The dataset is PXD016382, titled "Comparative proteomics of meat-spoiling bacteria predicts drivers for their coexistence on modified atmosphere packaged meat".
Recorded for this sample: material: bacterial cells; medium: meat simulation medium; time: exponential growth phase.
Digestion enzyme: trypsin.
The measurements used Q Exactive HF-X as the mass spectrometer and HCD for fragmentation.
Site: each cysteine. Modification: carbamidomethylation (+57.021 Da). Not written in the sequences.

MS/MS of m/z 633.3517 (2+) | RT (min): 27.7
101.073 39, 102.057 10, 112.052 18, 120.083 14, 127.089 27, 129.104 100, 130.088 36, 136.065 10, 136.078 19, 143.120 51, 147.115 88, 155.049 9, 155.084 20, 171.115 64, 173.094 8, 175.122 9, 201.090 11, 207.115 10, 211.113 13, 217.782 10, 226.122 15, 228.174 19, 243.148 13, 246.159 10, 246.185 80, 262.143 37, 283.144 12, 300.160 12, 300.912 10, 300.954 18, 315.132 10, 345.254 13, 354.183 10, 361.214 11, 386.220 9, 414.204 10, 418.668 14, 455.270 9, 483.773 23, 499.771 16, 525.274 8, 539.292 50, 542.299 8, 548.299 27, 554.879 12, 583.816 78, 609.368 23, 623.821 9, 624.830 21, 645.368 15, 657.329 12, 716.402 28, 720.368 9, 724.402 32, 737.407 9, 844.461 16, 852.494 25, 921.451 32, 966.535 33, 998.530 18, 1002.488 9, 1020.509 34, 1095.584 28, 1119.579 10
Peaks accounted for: 102.057 -> immonium E | 129.104 -> y1-H2O | 130.088 -> y1-NH3 | 136.078 -> immonium Y | 143.120 -> a2 | 147.115 -> y1 | 171.115 -> b2 | 173.094 -> int(AE-CO) | 201.090 -> int(AE) | 228.174 -> y2-H2O | 243.148 -> int(NK) | 246.185 -> y2 | 300.160 -> b3 | 315.132 -> int(AEN) | 345.254 -> y3 | 414.204 -> b4 | 483.773 -> y8^2 | 525.274 -> b5-NH3 | 539.292 -> y9-H2O^2 | 542.299 -> b5 | 548.299 -> y9^2 | 583.816 -> y10^2 | 609.368 -> y5 | 624.830 -> precursor-NH3^2 | 657.329 -> b6 | 724.402 -> y6 | 852.494 -> y7 | 921.451 -> b8 | 966.535 -> y8 | 1020.509 -> b9 | 1095.584 -> y9 | 1119.579 -> b10
Match: VAENKDTYVVK (almost certain)
Calculated mass: 1264.6663 Da; Bonds covered: 9 of 10; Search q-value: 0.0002; Taxon: Brochothrix thermosphacta; Observed mass: 1264.689 Da